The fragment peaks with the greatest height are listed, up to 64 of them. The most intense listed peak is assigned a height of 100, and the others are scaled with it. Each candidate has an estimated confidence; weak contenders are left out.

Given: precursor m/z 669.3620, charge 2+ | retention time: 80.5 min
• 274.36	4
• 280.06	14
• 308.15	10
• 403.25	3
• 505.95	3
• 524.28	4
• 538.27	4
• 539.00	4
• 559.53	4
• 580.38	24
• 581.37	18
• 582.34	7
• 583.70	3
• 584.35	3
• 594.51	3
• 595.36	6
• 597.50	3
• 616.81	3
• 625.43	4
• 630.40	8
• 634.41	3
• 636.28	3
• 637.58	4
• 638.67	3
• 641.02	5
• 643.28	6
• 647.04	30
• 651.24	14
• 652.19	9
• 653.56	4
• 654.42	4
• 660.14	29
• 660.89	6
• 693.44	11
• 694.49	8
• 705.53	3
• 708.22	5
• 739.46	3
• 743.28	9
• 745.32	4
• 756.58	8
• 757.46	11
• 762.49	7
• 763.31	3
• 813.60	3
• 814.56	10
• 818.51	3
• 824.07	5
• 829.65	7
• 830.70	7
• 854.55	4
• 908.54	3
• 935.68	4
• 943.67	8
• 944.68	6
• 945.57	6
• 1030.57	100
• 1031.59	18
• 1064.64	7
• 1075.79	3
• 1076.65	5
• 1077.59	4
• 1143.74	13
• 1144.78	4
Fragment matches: y2 274.36; y3 403.25; y5 630.40; y6 743.28; y7 814.56; y8 943.67; y9 1030.57; y10 1143.74; b2 308.15; b4 524.28; b5 595.36; b8 935.68; b9 1064.64; a2 280.06; y8 isotope 944.68; y9 isotope 1031.59; y10 isotope 1144.78
Possible sequences:
* (cam)-HISEALNLEVR (0.60)
* H(cam)ISEALNLEVR (0.30)
Precursor neutral mass: 1336.709 Da

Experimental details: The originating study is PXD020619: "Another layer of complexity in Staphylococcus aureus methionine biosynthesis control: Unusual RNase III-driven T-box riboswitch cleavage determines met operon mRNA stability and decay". Source organism: Staphylococcus aureus subsp. aureus str. Newman. The study examines how a T-box riboswitch and RNase III/RNase J-mediated RNA decay control the methionine biosynthesis operon metICFE-mdh in Staphylococcus aureus. For proteomics, bacteria grown in chemically defined medium without methionine were given methionine and sampled over time, both for label-free protein quantification and for protein half-life determination by a SILAC-style heavy/light arginine and lysine medium switch. The protein sample was treated with trypsin for digestion. MS/MS fragmentation: CID. MS2 resolution: low (0.5 m/z tolerance).